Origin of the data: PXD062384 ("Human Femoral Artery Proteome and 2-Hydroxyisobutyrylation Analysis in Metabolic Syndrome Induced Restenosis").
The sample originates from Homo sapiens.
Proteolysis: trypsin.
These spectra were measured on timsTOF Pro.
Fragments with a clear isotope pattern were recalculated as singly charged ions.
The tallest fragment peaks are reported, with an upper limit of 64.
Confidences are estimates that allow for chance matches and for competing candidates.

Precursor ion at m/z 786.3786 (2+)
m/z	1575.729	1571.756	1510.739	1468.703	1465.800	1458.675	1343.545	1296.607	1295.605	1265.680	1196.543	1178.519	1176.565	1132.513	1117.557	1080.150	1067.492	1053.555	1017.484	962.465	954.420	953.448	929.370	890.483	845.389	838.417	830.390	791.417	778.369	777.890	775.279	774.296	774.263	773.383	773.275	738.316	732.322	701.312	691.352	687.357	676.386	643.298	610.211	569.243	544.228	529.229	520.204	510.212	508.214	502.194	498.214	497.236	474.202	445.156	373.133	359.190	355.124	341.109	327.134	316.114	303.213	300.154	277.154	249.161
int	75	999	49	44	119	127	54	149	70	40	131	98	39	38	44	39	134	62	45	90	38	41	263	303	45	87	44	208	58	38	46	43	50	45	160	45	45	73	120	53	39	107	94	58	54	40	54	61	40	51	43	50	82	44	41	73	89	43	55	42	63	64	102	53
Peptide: IYVENDFSWDKR
Probability: 99%
Mods: none; Molecular formula: C72H102N18O22; Calculated monoisotopic mass: 1570.7416 Da; Precursor error: +0.7 ppm; Explained intensity: 36%; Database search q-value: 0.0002; Protein match: Integrin alpha-IIb (ITGA2B, P08514); Residues: 185-196; Residues whose order the peaks leave open: S8-D10, K11-R12
Fragment ions: 303.21 y2 | 691.35 y5 | 838.42 y6 | 953.45 y7 | 1067.49 y8 | 1196.54 y9 | 1295.61 y10 | 1458.68 y11 | 277.15 b2 | 1178.52 y9-18 | 249.16 a2 | 1571.76 parent